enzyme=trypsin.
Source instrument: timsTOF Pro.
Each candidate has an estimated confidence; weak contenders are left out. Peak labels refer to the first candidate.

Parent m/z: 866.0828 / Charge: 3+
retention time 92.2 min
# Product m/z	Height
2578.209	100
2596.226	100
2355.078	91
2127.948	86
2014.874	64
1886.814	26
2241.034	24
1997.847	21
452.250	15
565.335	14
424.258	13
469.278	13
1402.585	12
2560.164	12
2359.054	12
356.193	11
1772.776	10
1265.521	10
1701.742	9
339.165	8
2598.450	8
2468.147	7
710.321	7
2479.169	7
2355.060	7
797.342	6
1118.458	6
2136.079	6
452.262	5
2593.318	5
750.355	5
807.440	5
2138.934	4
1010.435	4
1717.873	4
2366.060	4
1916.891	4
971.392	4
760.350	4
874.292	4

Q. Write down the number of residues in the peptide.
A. Peptide length = 21 residues.

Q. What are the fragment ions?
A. y6 (797.342) | y7 +C(pam) (971.392) | y8 +F (1118.458) | y9 +F (1265.521) | y10 +H (1402.585) | y13 +EAV (1701.742) | y14 +A (1772.776) | y15 +N (1886.814) | y16 +Q (2014.874) | y17 +I (2127.948) | y18 +I (2241.034) | y19 +N (2355.078) | y20 +L (2468.147) | b3 +QLN (356.193) | b4 +I (469.278) | y16-17 (1997.847) | b3-17 (339.165) | b4-17 (452.250) | b5-17 (565.335) | b7-17 (807.440) | p (2596.226)

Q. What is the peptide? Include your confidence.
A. QLNIIQNAEAVHFFC(pam)NYEESR
Chance of being right: 0.99

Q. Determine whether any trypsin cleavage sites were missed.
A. None.

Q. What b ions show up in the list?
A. b3 and b4.

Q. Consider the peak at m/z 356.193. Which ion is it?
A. Ion: b3. m/z: 356.193. Corresponds to the first 3 residues (QLN), charge 1+.